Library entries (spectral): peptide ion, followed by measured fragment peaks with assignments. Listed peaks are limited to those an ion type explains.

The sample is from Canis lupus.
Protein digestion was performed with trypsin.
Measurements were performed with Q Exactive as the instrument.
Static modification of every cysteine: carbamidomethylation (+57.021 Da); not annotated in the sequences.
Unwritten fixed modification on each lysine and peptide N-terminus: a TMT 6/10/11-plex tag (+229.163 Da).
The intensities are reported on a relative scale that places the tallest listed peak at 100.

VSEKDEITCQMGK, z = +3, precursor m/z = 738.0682
[133.043, 13] [Imm-C(cam)]
[230.170, 100] [intact tag]
[244.074, 5] [TC-H2O internal]
[262.086, 6] [TC internal]
[301.244, 15] [a1]
[329.239, 19] [b1]
[376.276, 29] [y1]
[416.270, 5] [b2]
[433.297, 33] [y2]
[451.791, 4] [b4²⁺]
[509.303, 46] [b5²⁺]
[545.314, 6] [b3]
[564.338, 24] [y3]
[573.824, 37] [b6²⁺]
[630.366, 17] [b7²⁺]
[671.887, 6] [b8-H2O²⁺]
[675.370, 4] [y4-NH3]
[680.889, 9] [b8²⁺]
[692.398, 11] [y4]
[732.065, 8] [precursor-H2O³⁺]
[732.396, 19] [precursor-NH3³⁺]
[760.905, 7] [b9²⁺]
[824.936, 14] [b10²⁺]
[834.451, 5] [y10²⁺]
[852.429, 13] [y5]
[890.455, 5] [b11²⁺]
[942.485, 11] [y12²⁺]
[953.474, 18] [y6]
[1017.597, 8] [b5]
[1066.557, 6] [y7]
[1146.638, 5] [b6]
[1195.603, 9] [y8]
Reliability: high, 99%

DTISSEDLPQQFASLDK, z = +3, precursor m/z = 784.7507
[101.071, 10] [Imm-Q]
[102.055, 4] [Imm-E]
[120.081, 17] [Imm-F]
[198.124, 10] [PQ-CO internal]
[226.119, 52] [PQ internal]
[230.170, 41] [intact tag]
[248.141, 4] [QF-CO internal]
[257.124, 5] [QQ internal]
[276.134, 4] [QF internal]
[332.110, 4] [SED internal]
[345.197, 7] [b1]
[354.177, 44] [PQQ internal]
[376.276, 52] [y1]
[419.138, 4] [SSED internal]
[446.244, 10] [b2]
[491.303, 38] [y2]
[501.243, 6] [PQQF internal]
[510.287, 3] [y7-H2O²⁺]
[559.330, 16] [b3]
[604.387, 19] [y3]
[623.338, 4] [y9-NH3²⁺]
[631.852, 7] [y9²⁺]
[646.361, 10] [b4]
[691.419, 37] [y4]
[733.392, 8] [b5]
[762.457, 34] [y5]
[862.434, 7] [b6]
[909.525, 22] [y6]
[959.448, 5] [b7-H2O]
[977.463, 100] [b7]
[1020.566, 4] [y7-NH3]
[1037.584, 10] [y7]
[1062.550, 7] [a8]
[1090.547, 62] [b8]
[1315.665, 4] [b10]
Reliability: high, 99%

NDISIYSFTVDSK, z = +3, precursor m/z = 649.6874
[120.081, 98] [Imm-F]
[136.076, 100] [Imm-Y]
[173.128, 20] [IS-CO internal]
[201.123, 8] [IS internal]
[207.112, 13] [SF-CO internal]
[221.129, 4] [FT-CO internal]
[223.107, 3] [YS-CO internal]
[230.170, 39] [intact tag]
[231.113, 8] [FT-H2O internal]
[233.092, 7] [YS-H2O internal]
[235.107, 4] [SF internal]
[249.125, 5] [FT internal]
[251.102, 6] [YS internal]
[318.145, 14] [SFT-H2O internal]
[336.155, 5] [SFT internal]
[376.275, 39] [y1]
[459.239, 25] [b2]
[463.307, 58] [y2]
[560.326, 4] [y3-H2O]
[572.323, 18] [b3]
[578.334, 73] [y3]
[631.359, 3] [a4]
[641.344, 25] [b4-H2O]
[659.355, 53] [b4]
[677.403, 28] [y4]
[744.446, 10] [a5]
[754.429, 12] [b5-H2O]
[772.439, 53] [b5]
[778.452, 20] [y5]
[907.507, 4] [y6-H2O]
[925.516, 4] [y6]
[935.502, 22] [b6]
[994.547, 4] [y7-H2O]
[1004.524, 19] [b7-H2O]
[1012.545, 4] [y7]
[1022.534, 14] [b7]
[1252.634, 6] [b9-H2O]
Reliability: high, 99%

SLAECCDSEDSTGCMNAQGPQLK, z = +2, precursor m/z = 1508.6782
[101.071, 7] [Imm-Q]
[133.043, 4] [Imm-C(cam)]
[226.118, 6] [PQ internal]
[230.170, 100] [intact tag]
[283.140, 8] [QGP internal]
[289.207, 11] [a1]
[317.202, 37] [b1]
[376.276, 77] [y1]
[402.291, 17] [a2]
[412.274, 4] [b2-H2O]
[430.286, 43] [b2]
[473.328, 7] [a3]
[489.359, 34] [y2]
[501.323, 36] [b3]
[600.389, 5] [y3-NH3]
[602.371, 10] [a4]
[617.414, 5] [y3]
[630.366, 39] [b4]
[714.469, 53] [y4]
[762.401, 7] [a5]
[771.493, 91] [y5]
[790.395, 15] [b5]
[882.526, 12] [y6-NH3]
[899.552, 22] [y6]
[922.438, 6] [a6]
[950.421, 7] [b6]
[970.594, 19] [y7]
[1065.454, 50] [b7]
[1084.634, 12] [y8]
[1152.481, 8] [b8]
[1215.681, 9] [y9]
[1281.533, 13] [b9]
[1375.678, 4] [y10]
[1378.527, 4] [b10-H2O]
[1379.533, 4] [b10-H2O iso1]
[1396.559, 35] [b10]
[1432.718, 10] [y11]
[1433.723, 10] [y11 iso1]
[1483.573, 6] [b11]
[1499.657, 7] [precursor-H2O²⁺]
[1500.153, 27] [precursor-NH3²⁺]
[1533.745, 4] [y12]
[1534.750, 5] [y12 iso1]
[1584.635, 6] [b12]
[1620.806, 16] [y13]
[1641.626, 5] [b13]
[1735.797, 4] [y14]
[1951.929, 6] [y16]
Reliability: high, 99%

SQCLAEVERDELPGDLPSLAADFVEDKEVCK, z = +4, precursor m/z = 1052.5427
[120.081, 7] [Imm-F]
[230.170, 76] [intact tag]
[270.108, 22] [PGD internal]
[280.166, 5] [LPS-H2O internal]
[298.177, 6] [LPS internal]
[317.202, 12] [b1]
[376.276, 19] [y1]
[383.192, 9] [LPGD internal]
[445.257, 8] [b2]
[536.306, 20] [y2]
[555.278, 6] [PSLAAD internal]
[561.341, 55] [y5²⁺]
[605.291, 8] [b3]
[618.855, 10] [y6²⁺]
[635.373, 14] [y3]
[683.382, 6] [y7²⁺]
[709.350, 18] [b10²⁺]
[718.376, 9] [b4]
[764.417, 10] [y4]
[773.872, 27] [b11²⁺]
[789.414, 9] [b5]
[806.445, 26] [y9²⁺]
[830.416, 22] [b12²⁺]
[863.951, 5] [y10²⁺]
[899.476, 5] [y11²⁺]
[918.455, 17] [b6]
[964.965, 100] [b15²⁺]
[1017.526, 7] [b7]
[1021.511, 26] [b16²⁺]
[1048.040, 12] [precursor-H2O⁴⁺]
[1048.292, 17] [precursor-NH3⁴⁺]
[1048.542, 21] [precursor-NH3⁴⁺ iso1]
[1083.578, 24] [y15²⁺]
[1113.547, 5] [b18²⁺]
[1121.685, 7] [y5]
[1140.120, 29] [y16²⁺]
[1146.562, 6] [b8]
[1274.681, 13] [y19²⁺]
[1298.651, 15] [b22²⁺]
[1365.740, 9] [y7]
[1659.809, 5] [b12]
[1928.922, 5] [b15]
Reliability: high, 99%